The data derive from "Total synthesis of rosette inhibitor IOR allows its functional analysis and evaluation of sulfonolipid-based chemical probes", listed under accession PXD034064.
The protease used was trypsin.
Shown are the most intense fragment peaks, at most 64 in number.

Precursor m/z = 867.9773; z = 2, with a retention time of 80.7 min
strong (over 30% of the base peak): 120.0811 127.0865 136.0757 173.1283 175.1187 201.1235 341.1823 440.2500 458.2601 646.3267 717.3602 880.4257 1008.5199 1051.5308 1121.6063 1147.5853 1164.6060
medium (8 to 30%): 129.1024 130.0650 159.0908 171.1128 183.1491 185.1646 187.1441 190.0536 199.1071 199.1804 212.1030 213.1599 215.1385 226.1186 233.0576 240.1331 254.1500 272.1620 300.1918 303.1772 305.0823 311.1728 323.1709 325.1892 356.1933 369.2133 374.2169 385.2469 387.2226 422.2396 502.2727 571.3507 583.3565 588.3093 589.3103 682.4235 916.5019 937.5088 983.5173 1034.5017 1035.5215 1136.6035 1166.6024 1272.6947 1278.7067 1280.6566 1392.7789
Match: SLVSAIIK[Carbamyl]YAGSGAAQR
Estimated confidence: strong, 90%
Calculated mass: 1733.9424 Da; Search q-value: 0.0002; Source protein: Vacuolar protein sorting-associated protein 45 (PTSG_00838, F2TXM2); Precursor neutral mass: 1733.940 Da; Residues whose order the peaks leave open: S1-L2, G13-A14
Peak identities: 136.0757 [Imm-Y], 173.1283 [a2], 175.1187 [y1], 185.1646 [LV-CO internal], 201.1235 [b2], 213.1599 [LV internal], 254.1500 [SAI-H2O internal], 272.1620 [SAI internal], 300.1918 [b3], 303.1772 [y2], 369.2133 [b4-H2O], 374.2169 [y3], 385.2469 [SAII internal], 387.2226 [b4], 440.2500 [b5-H2O], 458.2601 [b5], 502.2727 [y5], 571.3507 [b6], 589.3103 [y6], 646.3267 [y7], 717.3602 [y8], 880.4257 [y9], 1034.5017 [y10-NH3], 1051.5308 [y10], 1147.5853 [y11-NH3], 1164.6060 [y11], 1272.6947 [b13-H2O]